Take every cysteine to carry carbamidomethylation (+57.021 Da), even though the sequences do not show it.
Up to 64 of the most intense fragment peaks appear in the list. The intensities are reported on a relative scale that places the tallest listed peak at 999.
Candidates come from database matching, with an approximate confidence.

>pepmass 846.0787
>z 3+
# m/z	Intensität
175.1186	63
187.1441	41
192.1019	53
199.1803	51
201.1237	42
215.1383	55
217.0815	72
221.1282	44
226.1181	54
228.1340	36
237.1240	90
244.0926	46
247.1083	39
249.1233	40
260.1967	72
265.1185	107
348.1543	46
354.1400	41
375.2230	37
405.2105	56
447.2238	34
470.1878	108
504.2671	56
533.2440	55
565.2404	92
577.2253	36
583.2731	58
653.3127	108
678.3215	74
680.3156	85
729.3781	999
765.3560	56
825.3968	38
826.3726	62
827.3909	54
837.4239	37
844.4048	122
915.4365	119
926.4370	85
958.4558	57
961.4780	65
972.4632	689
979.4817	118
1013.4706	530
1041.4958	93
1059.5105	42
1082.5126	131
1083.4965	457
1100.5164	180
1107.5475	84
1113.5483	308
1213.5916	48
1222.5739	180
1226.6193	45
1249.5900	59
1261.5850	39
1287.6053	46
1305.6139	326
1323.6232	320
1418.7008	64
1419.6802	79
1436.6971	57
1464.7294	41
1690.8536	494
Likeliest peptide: YTTVYHTLQDTIQGADPQEDLK (99%)
Mods: none | Calculated mass: 2535.2129 Da | Precursor mass error: +0.5 ppm | Bond coverage: 14 of 21 | Protein match: Protein kinase C and casein kinase substrate in neurons 2 (pacsin2, A0A0R4IHF0) | Residues: 260-281 | Precursor neutral mass: 2535.214 Da | Residues the ladder does not order: Y1-T2, T3-H6, T7-L8, P17-Q18, L21-K22
Peak labels: 187.1441 is int(TL-CO); 201.1237 is int(TV); 215.1383 is int(TL); 217.0815 is int(DT); 226.1181 is int(PQ); 237.1240 is a2; 244.0926 is int(QD); 247.1083 is b2-H2O; 260.1967 is y2; 265.1185 is b2; 348.1543 is b3-H2O; 375.2230 is y3; 447.2238 is b4-H2O; 470.1878 is int(DPQE); 504.2671 is y4; 583.2731 is int(PQEDL); 653.3127 is b11-H2O^2; 729.3781 is y6; 765.3560 is b6; 844.4048 is y7; 915.4365 is y8; 961.4780 is b8-H2O; 972.4632 is y9; 979.4817 is b8; 1082.5126 is y10-H2O; 1083.4965 is y10-NH3; 1100.5164 is y10; 1107.5475 is b9; 1222.5739 is b10; 1305.6139 is b11-H2O; 1323.6232 is b11; 1418.7008 is b12-H2O; 1419.6802 is b12-NH3; 1436.6971 is b12

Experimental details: Material from Danio rerio was analysed. Sample details: material: regenerating mandible tissue. Digestion was done with trypsin. Instrument | Q Exactive HF. These are deconvoluted peaks, so an ion of higher charge, the precursor included, can appear at its 1+ m/z.